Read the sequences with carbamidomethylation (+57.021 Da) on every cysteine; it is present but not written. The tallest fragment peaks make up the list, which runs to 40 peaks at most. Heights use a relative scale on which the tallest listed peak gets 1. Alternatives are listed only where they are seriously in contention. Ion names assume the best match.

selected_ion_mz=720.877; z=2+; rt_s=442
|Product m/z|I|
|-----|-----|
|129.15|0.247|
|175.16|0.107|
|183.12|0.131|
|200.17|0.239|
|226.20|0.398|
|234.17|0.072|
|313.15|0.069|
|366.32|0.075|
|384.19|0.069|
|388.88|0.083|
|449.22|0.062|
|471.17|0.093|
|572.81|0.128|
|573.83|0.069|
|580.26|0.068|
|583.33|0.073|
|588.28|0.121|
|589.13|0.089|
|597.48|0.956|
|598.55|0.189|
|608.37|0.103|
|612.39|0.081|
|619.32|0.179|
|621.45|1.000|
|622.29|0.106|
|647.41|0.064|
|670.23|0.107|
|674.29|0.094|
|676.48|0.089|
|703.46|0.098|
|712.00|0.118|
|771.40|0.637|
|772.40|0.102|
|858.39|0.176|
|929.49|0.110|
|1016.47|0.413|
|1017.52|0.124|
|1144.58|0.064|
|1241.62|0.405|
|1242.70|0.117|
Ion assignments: y2 (234.17); y4 (449.22); y6 (674.29); y7 (771.40); y8 (858.39); y9 (929.49); y10 (1016.47); y11 (1144.58); y11++ (572.81); y12 (1241.62); y12++ (621.45); b2 (200.17); b6 (583.33); b7 (670.23); b8++ (384.19); y1-H2O (129.15); y12-H2O++ (612.39); y13-H2O++ (676.48); b2-NH3 (183.12); prec-H2O++ (712.00); y7 iso1 (772.40); y10 iso1 (1017.52); y12 iso1 (1242.70)
Best hit: AQPKSASPPQSQSK
Reliability: 0.99
Runners-up: none found
Modified residues: none
Calculated monoisotopic mass: 1439.7369 Da
Share of listed intensity explained: 62%
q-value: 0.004
Precursor neutral mass: 1439.739 Da
Cleavage: one end was not made by the enzyme
Order not fixed by the main ion series: A1-Q2, P9-Q10, S11-Q12, S13-K14

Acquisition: Sample: Sus scrofa domesticus. Recorded for this sample: strain: Duroc; material: seminal plasma extracellular vesicles; method: nano-LC C18, Orbitrap Fusion Lumos, positive mode, data-dependent acquisition. The proteins underwent trypsin digestion. Peptide fragmentation: HCD. Fragments were measured at unit resolution, so match them within 0.5 m/z.